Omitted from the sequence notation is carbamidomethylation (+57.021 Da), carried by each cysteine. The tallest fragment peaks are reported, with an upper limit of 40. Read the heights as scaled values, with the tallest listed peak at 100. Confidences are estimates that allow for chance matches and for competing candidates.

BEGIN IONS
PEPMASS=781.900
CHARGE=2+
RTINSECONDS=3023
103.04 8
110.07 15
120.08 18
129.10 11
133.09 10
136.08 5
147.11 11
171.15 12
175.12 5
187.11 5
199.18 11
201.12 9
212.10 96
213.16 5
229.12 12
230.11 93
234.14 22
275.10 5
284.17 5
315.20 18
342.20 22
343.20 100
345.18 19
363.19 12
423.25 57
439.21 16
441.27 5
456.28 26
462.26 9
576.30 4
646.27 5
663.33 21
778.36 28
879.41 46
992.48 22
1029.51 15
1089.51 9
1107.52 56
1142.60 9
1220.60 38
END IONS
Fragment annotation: {"147.11": "y1 +K", "234.14": "y2 +S", "363.19": "y3 +E", "462.26": "y4 +V", "576.30": "y5 +N", "663.33": "y6 +S", "778.36": "y7 +D", "879.41": "y8 +T", "992.48": "y9 +L", "1107.52": "y10 +D", "1220.60": "y11 +L", "230.11": "b2 +[Carbamyl]-SV", "343.20": "b3 +L", "456.28": "b4 +L", "129.10": "y1-H2O", "345.18": "y3-H2O", "1089.51": "y10-H2O", "212.10": "b2-H2O", "315.20": "a3", "201.12": "LD-CO internal", "213.16": "VL internal", "229.12": "LD internal", "342.20": "LLD internal", "441.27": "VLLD internal"}
Proposed peptides:
1. [Carbamyl]-SVLLDLTDSNVESK: strong
Modifications: carbamylation on the N-terminus
Molecular formula: C65H111N17O27
Theoretical neutral mass: 1561.7835 Da
Intensity explained: 78%
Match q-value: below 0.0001
From protein: CD109 antigen (Cd109, Q8R422)
Protein positions: 865-878

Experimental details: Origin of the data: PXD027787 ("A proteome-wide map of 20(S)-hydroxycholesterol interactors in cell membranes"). The specimen is from Mus musculus. Sample conditions: strain: NIH3T3; material: cell lysate; extract: biotinylated 20(S)-hydroxycholesterol probe pulldown. Protease: trypsin. For these spectra the fragmentation method was HCD.